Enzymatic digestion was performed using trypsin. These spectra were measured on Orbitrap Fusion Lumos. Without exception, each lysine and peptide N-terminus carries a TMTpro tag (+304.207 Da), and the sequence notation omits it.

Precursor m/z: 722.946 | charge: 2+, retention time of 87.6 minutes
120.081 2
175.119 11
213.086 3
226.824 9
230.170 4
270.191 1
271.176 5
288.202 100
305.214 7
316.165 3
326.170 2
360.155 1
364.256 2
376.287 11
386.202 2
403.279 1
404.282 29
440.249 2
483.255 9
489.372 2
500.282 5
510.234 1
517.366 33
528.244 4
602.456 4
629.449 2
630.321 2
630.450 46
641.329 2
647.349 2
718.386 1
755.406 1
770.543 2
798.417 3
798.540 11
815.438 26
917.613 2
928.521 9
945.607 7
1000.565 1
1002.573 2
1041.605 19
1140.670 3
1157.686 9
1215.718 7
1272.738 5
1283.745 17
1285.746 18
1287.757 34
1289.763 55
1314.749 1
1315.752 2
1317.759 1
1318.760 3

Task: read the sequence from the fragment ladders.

The 2+ precursor at m/z 722.946 corresponds to a neutral mass of 1443.877 Da.

y series, C-terminal residue first, counted from water plus a proton (19.018):
y1 175.119: +156.101 = R
y2 288.202: +113.083 = L/I
y4 500.282: +212.080 = a mass that would fit D + P
y5 647.349: +147.067 = F
y6 718.386: +71.037 = A
y7 815.438: +97.052 = P
y8 928.521: +113.083 = L/I
y9 1041.605: +113.084 = L/I
From the last y ion up to MH+: 403.28 = V with the terminal +304.21

b ladder (N-terminus first), start = proton (1.007):
b1 404.282: +403.275 = V with the terminal +304.21
b2 517.366: +113.084 = L/I
b3 630.450: +113.084 = L/I
b5 798.540: +168.090 = a mass that would fit A + P
b6 945.607: +147.067 = F
b8 1157.686: +212.079 = a mass that would fit D + P
Delta mass, final b ion to full peptide (MH+ minus water): 269.19 = a mass that would fit L/I + R

So far the sequence reads VLLPAF{212.079}LR, with masses in place of the unread parts. Any L could be I.

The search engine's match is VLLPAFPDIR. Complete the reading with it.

The gap of 212.079 is PD, calculated 212.080.
The whole peptide comes to 1443.877 Da, against 1443.877 measured.

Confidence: high
Peak assignments:
175.12	y(1)
288.20	y(2)
500.28	y(4)
647.35	y(5)
718.39	y(6)
815.44	y(7)
928.52	y(8)
1041.61	y(9)
404.28	b(1)
517.37	b(2)
630.45	b(3)
798.54	b(5)
945.61	b(6)
1157.69	b(8)
270.19	y(2)-H2O
271.18	y(2)-NH3
386.20	y(3)-NH3
483.26	y(4)-NH3
630.32	y(5)-NH3
798.42	y(7)-NH3
376.29	a(1)
489.37	a(2)
602.46	a(3)
770.54	a(5)
917.61	a(6)
213.09	int(PD)
316.17	int(PAF)
326.17	int(PDI)
360.16	int(FPD)
528.24	int(PAFPD)
641.33	int(PAFPDI)
120.08	imm. F
305.21	tag ion